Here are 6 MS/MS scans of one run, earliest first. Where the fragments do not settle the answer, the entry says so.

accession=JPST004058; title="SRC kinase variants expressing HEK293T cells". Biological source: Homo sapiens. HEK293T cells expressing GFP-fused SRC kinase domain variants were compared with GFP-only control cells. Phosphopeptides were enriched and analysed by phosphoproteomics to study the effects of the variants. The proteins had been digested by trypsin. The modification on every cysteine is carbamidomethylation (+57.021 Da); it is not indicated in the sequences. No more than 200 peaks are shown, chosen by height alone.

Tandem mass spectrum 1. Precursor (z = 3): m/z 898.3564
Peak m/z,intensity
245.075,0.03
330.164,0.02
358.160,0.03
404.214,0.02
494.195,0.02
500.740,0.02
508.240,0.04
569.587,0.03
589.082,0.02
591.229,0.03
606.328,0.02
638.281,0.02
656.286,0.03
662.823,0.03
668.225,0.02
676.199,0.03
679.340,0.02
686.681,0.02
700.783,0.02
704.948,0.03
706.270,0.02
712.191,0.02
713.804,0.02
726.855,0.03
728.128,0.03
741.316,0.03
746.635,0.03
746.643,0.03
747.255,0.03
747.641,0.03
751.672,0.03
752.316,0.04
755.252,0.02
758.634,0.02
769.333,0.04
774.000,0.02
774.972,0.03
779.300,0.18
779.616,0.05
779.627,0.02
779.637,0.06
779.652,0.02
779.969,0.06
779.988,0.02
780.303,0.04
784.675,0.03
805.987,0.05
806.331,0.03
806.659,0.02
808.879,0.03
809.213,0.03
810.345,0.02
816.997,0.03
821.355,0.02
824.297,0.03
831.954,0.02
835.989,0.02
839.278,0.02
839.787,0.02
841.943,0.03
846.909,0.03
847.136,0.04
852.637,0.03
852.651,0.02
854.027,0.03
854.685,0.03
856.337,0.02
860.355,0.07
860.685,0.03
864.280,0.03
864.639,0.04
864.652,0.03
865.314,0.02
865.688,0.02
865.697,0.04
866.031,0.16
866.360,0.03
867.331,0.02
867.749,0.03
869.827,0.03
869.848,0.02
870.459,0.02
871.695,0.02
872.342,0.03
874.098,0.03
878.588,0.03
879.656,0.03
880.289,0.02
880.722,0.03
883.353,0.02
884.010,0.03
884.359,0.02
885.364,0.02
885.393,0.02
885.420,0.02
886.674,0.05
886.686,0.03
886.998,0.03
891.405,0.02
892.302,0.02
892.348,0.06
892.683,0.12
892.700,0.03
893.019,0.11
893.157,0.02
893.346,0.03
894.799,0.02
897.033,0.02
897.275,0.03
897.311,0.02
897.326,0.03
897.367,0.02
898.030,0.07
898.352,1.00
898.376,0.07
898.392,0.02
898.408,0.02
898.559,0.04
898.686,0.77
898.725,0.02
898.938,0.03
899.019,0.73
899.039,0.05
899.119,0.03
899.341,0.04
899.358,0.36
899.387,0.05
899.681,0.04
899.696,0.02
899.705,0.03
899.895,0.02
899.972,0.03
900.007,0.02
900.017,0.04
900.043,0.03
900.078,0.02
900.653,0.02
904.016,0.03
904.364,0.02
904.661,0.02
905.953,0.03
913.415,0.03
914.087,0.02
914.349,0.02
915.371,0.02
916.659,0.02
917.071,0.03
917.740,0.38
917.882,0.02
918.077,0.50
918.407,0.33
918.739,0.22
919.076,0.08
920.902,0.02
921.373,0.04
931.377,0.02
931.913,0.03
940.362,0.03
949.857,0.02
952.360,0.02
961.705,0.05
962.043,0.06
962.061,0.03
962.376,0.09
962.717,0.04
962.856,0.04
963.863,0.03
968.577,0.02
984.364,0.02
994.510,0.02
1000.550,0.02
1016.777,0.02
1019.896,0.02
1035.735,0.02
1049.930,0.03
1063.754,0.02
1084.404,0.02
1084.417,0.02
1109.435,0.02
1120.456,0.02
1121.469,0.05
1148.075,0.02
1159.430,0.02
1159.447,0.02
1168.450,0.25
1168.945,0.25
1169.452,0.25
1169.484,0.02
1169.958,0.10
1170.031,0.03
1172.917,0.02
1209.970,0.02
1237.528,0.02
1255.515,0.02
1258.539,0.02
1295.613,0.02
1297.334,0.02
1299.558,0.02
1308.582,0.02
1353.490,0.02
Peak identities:
* 404.214 = y4+
* 755.252 = y13++
* 869.827 = y15++
* 962.856 = y17++
* 1084.404 = y19++
* 1168.450 = y21++
* 779.300 = y21+++
* 816.997 = y22+++
* 245.075 = b2+
* 358.160 = b3+
* 769.333 = b7+
* 904.364 = b16++
* 885.393 = y9-H3PO4+
* 706.270 = y13-H3PO4++
* 885.364 = y16-H3PO4++
* 1159.430 = y21-H2O++
* 508.240 = b5-H2O+
* 931.377 = b17-NH3++
* 330.164 = a3+
* 865.688 = precursor-H3PO4+++
* 892.348 = precursor-H2O+++
* 898.352 = precursor+++
* 779.637 = y21+++ M+1
* 779.969 = y21+++ M+2
* 780.303 = y21+++ M+3
* 892.683 = precursor-H2O+++ M+1
* 893.019 = precursor-H2O+++ M+2
* 893.346 = precursor-H2O+++ M+3
* 1168.945 = y21++ M+1
* 1169.452 = y21++ M+2
* 1169.958 = y21++ M+3
Best match: EDLPAENGETKTEES(+79.97)PAS(+79.97)DEAGEK
Certainty: fair
Also possible: EDLPAENGETKT(+79.97)EES(+79.97)PASDEAGEK - speculative
The peaks do not settle the modification site.
Measured neutral mass: 2692.047 Da

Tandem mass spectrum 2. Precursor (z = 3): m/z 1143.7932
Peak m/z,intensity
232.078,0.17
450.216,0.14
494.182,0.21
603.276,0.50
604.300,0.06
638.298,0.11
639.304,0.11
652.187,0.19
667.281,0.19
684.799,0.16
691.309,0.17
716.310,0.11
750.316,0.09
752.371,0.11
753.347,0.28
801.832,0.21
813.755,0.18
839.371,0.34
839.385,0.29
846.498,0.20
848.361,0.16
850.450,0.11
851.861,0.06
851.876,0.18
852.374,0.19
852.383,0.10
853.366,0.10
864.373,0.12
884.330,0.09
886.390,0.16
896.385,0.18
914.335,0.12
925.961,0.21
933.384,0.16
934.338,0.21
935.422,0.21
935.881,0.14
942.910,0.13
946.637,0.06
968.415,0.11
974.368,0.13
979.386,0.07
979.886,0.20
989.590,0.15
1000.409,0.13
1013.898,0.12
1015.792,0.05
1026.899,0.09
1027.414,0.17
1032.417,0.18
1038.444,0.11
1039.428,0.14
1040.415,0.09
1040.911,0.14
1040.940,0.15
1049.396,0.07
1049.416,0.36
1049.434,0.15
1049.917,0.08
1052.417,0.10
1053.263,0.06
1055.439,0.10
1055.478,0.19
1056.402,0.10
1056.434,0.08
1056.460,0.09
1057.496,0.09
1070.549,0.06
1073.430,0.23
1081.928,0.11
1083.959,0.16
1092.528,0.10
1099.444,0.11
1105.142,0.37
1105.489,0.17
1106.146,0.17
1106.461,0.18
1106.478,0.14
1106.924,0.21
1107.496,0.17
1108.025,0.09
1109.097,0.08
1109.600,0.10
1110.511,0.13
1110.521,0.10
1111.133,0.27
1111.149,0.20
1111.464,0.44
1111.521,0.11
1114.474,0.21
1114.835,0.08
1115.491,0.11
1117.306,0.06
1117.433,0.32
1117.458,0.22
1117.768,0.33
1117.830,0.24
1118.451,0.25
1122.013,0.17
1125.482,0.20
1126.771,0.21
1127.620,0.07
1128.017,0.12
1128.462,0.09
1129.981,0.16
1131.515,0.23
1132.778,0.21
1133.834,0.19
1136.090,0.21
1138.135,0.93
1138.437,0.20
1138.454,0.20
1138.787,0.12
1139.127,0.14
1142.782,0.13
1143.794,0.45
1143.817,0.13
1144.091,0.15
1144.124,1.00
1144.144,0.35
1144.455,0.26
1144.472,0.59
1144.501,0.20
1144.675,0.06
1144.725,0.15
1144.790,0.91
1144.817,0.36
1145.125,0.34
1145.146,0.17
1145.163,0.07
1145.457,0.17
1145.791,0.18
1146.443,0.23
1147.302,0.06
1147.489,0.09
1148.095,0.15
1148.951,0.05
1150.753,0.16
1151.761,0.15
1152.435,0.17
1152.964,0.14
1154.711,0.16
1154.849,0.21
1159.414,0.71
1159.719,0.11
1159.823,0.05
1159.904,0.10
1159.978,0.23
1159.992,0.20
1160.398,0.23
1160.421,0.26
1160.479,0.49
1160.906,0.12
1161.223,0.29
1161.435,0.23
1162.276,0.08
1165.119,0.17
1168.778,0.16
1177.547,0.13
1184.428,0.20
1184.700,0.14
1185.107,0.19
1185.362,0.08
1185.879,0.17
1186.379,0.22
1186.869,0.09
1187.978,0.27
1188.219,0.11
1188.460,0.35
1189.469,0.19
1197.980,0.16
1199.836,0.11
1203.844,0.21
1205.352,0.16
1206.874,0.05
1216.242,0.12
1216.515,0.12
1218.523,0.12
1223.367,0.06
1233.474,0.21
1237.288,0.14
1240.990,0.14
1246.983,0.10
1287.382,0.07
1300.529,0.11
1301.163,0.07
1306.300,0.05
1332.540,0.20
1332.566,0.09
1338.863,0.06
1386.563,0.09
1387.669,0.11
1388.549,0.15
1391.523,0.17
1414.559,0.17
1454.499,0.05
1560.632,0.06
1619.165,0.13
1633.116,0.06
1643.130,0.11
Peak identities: nothing assigned
Best match: no reliable match
Measured neutral mass: 3428.358 Da

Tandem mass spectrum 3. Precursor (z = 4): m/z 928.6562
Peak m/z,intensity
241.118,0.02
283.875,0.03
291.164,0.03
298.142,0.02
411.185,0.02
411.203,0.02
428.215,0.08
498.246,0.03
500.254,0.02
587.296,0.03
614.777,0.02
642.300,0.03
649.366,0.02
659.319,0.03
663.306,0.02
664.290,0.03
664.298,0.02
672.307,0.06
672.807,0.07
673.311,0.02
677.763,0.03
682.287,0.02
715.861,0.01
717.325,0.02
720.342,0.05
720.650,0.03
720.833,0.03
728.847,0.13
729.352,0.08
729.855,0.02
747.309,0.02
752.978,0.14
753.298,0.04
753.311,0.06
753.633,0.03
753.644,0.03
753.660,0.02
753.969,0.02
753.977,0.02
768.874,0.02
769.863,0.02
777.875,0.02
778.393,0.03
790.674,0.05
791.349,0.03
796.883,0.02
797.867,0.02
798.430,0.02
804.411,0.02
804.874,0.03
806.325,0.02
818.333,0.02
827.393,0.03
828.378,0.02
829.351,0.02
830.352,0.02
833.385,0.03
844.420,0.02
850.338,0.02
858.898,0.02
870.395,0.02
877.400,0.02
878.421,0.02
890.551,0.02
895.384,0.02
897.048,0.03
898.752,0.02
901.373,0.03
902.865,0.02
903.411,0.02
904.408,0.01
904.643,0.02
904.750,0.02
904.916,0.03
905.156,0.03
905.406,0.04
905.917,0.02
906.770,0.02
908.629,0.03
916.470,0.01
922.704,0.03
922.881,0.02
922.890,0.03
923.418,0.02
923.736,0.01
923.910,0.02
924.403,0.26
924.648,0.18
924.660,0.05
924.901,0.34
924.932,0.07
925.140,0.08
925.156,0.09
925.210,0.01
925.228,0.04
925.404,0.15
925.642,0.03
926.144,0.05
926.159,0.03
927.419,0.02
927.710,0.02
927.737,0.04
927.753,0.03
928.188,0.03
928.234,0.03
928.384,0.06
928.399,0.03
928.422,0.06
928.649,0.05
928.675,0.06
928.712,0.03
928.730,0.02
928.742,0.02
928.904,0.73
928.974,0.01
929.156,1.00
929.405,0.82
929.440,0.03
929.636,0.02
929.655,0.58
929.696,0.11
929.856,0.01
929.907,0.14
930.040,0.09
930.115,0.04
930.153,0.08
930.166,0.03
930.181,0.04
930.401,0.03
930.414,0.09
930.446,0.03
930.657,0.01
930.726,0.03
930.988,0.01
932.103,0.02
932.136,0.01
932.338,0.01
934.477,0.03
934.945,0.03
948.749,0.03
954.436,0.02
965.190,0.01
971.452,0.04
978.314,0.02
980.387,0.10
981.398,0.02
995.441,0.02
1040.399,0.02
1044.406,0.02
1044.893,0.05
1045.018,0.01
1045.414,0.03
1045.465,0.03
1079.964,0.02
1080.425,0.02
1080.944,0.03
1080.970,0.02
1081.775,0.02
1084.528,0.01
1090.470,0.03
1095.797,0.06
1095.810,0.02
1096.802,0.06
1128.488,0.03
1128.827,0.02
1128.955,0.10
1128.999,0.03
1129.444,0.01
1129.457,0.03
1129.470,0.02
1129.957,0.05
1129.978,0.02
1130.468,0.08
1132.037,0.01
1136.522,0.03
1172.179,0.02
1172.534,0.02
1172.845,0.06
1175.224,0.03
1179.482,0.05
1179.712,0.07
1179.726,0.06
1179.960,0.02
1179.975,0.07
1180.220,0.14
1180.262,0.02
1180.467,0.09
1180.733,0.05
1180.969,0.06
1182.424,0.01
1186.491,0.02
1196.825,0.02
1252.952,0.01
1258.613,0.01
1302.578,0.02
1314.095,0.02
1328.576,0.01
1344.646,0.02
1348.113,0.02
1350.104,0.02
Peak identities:
* 903.411 = y9+
* 922.890 = y17++
* 1044.406 = y19++
* 1128.488 = y31+++
* 428.215 = b4+
* 870.395 = b8+
* 971.452 = b9+
* 672.307 = b12++
* 728.847 = b13++
* 877.400 = b16++
* 1182.424 = y11-NH3+
* 995.441 = y19-H3PO4++
* 411.185 = b4-NH3+
* 663.306 = b12-H2O++
* 720.342 = b13-NH3++
* 768.874 = b14-NH3++
* 954.436 = b18-NH3++
* 924.403 = precursor-NH3++++
* 928.649 = precursor++++
* 672.807 = b12++ M+1
* 673.311 = b12++ M+2
* 729.352 = b13++ M+1
* 729.855 = b13++ M+2
* 904.408 = y9+ M+1
* 924.648 = precursor-NH3++++ M+1
* 924.660 = precursor-NH3++++ M+1
* 924.901 = precursor-NH3++++ M+2
* 925.156 = precursor-NH3++++ M+3
* 1128.827 = y31+++ M+1
Best match: QAEVANQETKEDLPAENGETKTEES(+79.97)PASDEAGEK
Certainty: speculative
Also possible: QAEVANQETKEDLPAENGETKTEESPAS(+79.97)DEAGEK - speculative; QAEVANQETKEDLPAENGET(+79.97)KTEESPASDEAGEK - speculative; QAEVANQETKEDLPAENGETKT(+79.97)EESPASDEAGEK - speculative
The peaks do not settle the modification site.
Measured neutral mass: 3710.596 Da

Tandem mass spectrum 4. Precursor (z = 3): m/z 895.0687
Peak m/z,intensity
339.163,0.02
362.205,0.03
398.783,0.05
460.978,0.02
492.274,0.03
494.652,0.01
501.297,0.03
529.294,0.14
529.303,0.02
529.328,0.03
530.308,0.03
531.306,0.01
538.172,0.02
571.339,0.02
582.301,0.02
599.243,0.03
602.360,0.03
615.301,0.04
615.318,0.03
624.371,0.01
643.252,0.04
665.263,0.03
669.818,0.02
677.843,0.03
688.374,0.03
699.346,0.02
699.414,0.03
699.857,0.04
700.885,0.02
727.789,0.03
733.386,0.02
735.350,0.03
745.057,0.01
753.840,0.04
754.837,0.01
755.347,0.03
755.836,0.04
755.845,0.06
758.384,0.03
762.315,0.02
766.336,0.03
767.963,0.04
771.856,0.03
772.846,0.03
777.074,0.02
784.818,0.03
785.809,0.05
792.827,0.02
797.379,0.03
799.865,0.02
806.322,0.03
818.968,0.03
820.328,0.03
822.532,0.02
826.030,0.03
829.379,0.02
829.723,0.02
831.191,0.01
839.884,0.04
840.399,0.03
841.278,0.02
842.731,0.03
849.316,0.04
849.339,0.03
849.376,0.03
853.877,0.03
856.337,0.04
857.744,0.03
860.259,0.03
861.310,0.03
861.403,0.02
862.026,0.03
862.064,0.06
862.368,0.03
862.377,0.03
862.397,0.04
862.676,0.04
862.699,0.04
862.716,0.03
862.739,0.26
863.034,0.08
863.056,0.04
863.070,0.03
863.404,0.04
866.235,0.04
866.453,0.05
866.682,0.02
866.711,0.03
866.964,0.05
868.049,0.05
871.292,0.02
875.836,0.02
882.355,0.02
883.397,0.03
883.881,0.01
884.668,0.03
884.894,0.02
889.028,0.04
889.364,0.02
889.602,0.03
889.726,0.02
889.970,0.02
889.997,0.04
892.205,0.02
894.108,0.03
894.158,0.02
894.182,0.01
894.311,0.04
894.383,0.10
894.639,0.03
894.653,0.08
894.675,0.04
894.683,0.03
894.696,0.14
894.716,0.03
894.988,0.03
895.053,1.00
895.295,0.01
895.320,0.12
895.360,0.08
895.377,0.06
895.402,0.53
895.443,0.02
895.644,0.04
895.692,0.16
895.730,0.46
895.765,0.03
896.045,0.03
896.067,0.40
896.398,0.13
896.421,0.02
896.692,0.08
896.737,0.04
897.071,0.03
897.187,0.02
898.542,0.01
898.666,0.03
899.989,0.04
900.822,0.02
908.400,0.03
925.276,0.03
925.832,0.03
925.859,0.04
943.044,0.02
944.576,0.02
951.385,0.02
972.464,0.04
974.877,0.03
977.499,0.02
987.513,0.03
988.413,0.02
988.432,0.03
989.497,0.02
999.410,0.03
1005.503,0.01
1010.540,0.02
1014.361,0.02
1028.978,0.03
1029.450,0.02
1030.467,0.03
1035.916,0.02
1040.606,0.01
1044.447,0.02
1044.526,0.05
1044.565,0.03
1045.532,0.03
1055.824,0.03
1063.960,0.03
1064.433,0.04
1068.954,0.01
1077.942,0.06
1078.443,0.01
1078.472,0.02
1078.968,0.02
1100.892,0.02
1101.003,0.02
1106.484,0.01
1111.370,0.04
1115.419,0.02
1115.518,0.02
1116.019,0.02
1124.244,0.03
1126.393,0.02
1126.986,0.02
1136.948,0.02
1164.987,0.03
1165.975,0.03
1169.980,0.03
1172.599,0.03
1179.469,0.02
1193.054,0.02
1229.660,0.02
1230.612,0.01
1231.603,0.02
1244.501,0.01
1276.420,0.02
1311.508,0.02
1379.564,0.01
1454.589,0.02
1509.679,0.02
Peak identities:
* 529.294 = y5+
* 699.414 = y7+
* 987.513 = y11+
* 1044.526 = y12+
* 1172.599 = y14+
* 615.318 = y15++
* 699.346 = y17++
* 839.884 = y20++
* 883.397 = y21++
* 1115.518 = y27++
* 665.263 = b7+
* 762.315 = b8+
* 1454.589 = b16+
* 727.789 = b16++
* 784.818 = b18++
* 820.328 = b19++
* 1077.942 = b26++
* 624.371 = y6-H2O+
* 989.497 = y25-H3PO4++
* 988.432 = b11-NH3+
* 1044.447 = b12-H2O+
* 799.865 = b20-H3PO4++
* 1028.978 = b26-H3PO4++
* 1068.954 = b26-H2O++
* 1165.975 = b28-H2O++
* 1045.532 = y12+ M+1
* 1078.443 = b26++ M+1
* 1116.019 = y27++ M+1
Best match: KTGS(+79.97)PGGPGVSGGS(+79.97)PAGGAGGGSSGLPPSTK
Certainty: fair
Also possible: KTGS(+79.97)PGGPGVS(+79.97)GGSPAGGAGGGSSGLPPSTK - speculative; KT(+79.97)GSPGGPGVSGGS(+79.97)PAGGAGGGSSGLPPSTK - speculative
The peaks do not settle the modification site.
Measured neutral mass: 2682.184 Da

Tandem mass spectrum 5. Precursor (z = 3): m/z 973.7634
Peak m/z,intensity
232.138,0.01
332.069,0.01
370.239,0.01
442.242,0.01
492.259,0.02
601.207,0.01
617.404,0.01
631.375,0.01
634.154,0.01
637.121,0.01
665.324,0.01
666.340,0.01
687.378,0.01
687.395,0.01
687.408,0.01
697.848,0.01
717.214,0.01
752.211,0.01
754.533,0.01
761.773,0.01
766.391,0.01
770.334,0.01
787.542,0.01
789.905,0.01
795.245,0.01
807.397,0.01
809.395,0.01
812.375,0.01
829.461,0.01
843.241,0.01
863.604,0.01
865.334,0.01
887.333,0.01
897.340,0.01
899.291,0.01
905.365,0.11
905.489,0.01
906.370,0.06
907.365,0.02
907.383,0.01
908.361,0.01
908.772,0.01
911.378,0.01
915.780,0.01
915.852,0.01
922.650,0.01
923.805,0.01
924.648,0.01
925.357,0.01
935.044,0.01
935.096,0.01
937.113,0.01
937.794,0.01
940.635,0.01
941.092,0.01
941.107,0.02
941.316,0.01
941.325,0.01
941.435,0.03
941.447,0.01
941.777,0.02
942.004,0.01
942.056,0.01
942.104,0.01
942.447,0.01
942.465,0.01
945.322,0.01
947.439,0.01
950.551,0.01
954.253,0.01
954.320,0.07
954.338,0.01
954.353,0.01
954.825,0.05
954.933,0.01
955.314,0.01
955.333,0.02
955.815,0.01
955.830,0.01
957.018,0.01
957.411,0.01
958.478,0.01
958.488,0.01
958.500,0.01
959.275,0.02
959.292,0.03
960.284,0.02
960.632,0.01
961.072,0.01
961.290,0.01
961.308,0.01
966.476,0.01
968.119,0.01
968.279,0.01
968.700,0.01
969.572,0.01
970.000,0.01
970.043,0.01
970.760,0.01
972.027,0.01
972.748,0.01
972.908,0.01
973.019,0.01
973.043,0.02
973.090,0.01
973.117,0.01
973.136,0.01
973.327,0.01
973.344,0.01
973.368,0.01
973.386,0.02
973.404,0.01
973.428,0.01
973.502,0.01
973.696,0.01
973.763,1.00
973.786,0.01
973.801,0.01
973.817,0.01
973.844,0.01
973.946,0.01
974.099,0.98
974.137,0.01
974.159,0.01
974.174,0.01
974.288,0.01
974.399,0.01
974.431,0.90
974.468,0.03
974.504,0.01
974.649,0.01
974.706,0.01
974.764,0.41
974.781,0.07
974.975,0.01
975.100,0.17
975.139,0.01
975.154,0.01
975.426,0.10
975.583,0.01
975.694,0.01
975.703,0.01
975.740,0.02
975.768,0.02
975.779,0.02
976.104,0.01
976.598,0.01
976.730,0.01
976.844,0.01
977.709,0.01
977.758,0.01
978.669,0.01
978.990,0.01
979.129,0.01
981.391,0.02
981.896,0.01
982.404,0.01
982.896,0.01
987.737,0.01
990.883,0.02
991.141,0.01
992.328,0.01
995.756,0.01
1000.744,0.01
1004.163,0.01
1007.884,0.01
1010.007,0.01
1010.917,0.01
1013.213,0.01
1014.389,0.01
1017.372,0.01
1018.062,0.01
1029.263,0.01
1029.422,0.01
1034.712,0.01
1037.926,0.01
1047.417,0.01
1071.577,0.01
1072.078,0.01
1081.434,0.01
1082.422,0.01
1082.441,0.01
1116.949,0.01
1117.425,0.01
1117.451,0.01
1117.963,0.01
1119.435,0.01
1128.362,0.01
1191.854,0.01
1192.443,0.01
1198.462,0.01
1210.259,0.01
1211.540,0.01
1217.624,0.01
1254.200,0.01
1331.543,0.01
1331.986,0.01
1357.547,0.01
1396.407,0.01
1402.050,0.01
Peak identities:
* 232.138 = y2+
* 687.378 = y7+
* 829.461 = y9+
* 958.488 = y10+
* 1071.577 = y11+
* 370.239 = b3+
* 942.465 = b8+
* 981.391 = b16++
* 1081.434 = b18++
* 1116.949 = b19++
* 915.852 = b15-H2O++
* 941.107 = precursor-H3PO4+++
* 973.763 = precursor+++
* 941.435 = precursor-H3PO4+++ M+1
* 941.777 = precursor-H3PO4+++ M+2
* 942.104 = precursor-H3PO4+++ M+3
* 981.896 = b16++ M+1
* 982.404 = b16++ M+2
* 1117.451 = b19++ M+1
* 1117.963 = b19++ M+2
Best match: KIQQGEEEEKES(+79.97)S(+79.97)GEIEAAPVTGTGR
Certainty: tentative
Measured neutral mass: 2918.268 Da

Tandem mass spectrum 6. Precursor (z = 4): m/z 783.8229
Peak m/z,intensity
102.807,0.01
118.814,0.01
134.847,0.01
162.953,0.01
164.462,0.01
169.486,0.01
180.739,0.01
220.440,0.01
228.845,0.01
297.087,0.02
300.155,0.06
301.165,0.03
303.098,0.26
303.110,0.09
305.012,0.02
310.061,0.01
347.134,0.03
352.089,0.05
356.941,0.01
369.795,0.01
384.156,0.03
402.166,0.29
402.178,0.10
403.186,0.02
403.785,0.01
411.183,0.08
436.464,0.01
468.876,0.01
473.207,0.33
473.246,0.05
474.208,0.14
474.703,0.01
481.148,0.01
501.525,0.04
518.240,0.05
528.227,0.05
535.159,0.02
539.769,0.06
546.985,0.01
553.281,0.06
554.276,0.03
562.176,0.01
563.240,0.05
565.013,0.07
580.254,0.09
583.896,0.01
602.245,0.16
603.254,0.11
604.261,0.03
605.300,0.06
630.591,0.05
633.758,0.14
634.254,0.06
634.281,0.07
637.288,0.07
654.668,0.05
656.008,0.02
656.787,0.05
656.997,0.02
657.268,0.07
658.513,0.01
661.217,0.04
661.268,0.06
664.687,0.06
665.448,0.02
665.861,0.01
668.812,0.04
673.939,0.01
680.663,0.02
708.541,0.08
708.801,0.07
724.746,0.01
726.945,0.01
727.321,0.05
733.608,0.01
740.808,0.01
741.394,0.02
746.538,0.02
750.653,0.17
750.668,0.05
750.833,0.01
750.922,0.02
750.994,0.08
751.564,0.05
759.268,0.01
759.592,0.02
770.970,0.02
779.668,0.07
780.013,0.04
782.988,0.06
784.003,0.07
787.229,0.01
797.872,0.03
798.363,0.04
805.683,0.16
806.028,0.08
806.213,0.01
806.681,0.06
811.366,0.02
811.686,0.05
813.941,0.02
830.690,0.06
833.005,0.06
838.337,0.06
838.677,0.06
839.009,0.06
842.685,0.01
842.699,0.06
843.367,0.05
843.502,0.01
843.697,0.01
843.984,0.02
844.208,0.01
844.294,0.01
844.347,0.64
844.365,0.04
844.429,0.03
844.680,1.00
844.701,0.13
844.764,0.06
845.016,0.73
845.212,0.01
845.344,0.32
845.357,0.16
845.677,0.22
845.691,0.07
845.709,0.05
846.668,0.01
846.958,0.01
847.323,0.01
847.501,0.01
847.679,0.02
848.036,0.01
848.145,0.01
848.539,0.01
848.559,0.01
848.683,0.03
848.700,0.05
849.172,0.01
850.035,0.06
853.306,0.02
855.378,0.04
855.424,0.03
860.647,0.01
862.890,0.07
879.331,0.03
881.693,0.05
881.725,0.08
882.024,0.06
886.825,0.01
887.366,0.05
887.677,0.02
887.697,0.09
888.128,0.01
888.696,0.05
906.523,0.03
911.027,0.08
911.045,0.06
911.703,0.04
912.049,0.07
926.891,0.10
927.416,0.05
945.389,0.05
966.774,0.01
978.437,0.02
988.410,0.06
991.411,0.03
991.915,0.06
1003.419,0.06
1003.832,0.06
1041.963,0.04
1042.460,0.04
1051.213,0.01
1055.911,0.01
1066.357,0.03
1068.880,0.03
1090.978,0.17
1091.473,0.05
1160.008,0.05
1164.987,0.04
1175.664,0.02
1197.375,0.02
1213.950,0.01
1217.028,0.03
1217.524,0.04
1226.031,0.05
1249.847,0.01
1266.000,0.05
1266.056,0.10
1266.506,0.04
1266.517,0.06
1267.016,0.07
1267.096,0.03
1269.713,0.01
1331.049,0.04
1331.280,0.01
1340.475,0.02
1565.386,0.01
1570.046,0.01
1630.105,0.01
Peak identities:
* 539.769 = y9++
* 668.812 = y11++
* 797.872 = y13++
* 926.891 = y15++
* 991.411 = y16++
* 661.268 = y16+++
* 1041.963 = y17++
* 727.321 = y18+++
* 1266.000 = y21++
* 844.347 = y21+++
* 887.366 = y22+++
* 911.045 = y23+++
* 303.098 = b2+
* 402.166 = b3+
* 473.207 = b4+
* 602.245 = b5+
* 1164.987 = y19-H2O++
* 1217.028 = y21-H3PO4++
* 384.156 = b3-H2O+
* 300.155 = int. EVA
* 352.089 = int. PSS(+79.97)
* 474.208 = b4+ M+1
* 603.254 = b5+ M+1
* 604.261 = b5+ M+2
* 844.680 = y21+++ M+1
* 845.016 = y21+++ M+2
* 845.344 = y21+++ M+3
* 845.357 = y21+++ M+3
* 887.697 = y22+++ M+1
* 991.915 = y16++ M+1
* 1042.460 = y17++ M+1
* 1217.524 = y21-H3PO4++ M+1
* 1266.506 = y21++ M+1
* 1267.016 = y21++ M+2
Best match: (+42.01)-MEVAEPSS(+79.97)PTEEEEEEEEHSAEPRPR
Certainty: fair
Also possible: (+42.01)-MEVAEPS(+79.97)SPTEEEEEEEEHSAEPRPR - speculative
The peaks do not settle the modification site.
Measured neutral mass: 3131.262 Da